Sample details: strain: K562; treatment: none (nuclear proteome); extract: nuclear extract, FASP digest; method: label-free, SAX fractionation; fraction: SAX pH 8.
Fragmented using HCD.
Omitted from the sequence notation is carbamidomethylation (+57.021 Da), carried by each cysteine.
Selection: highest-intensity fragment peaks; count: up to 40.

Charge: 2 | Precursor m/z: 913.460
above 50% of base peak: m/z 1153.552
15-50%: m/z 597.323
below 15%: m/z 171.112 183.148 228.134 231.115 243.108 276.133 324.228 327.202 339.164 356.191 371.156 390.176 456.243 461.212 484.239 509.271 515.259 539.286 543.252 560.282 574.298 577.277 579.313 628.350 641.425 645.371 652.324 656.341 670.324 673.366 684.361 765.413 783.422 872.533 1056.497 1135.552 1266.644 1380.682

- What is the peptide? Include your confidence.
  VAFQNIPGSELMSSFAK (99%)

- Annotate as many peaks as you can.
  539.286: y5; 670.324: y6; 1056.497: y10; 1153.552: y11; 577.277: y11^2+; 1266.644: y12; 1380.682: y13; 171.112: b2; 560.282: b5; 673.366: b6; 1135.552: y11-18; 543.252: b5-17; 656.341: b6-17; 645.371: a6; 228.134: internal NI; 243.108: internal QN; 276.133: internal FQ; 356.191: internal QNI; 371.156: internal PGSE; 390.176: internal FQN; 461.212: internal AFQN; 484.239: internal PGSEL

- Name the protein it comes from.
  Lamina-associated polypeptide 2, isoform alpha (TMPO, P42166), residues 446 to 462.

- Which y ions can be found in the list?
  y5, y6, y10, y11, y12 and y13.

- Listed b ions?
  b2, b5 and b6.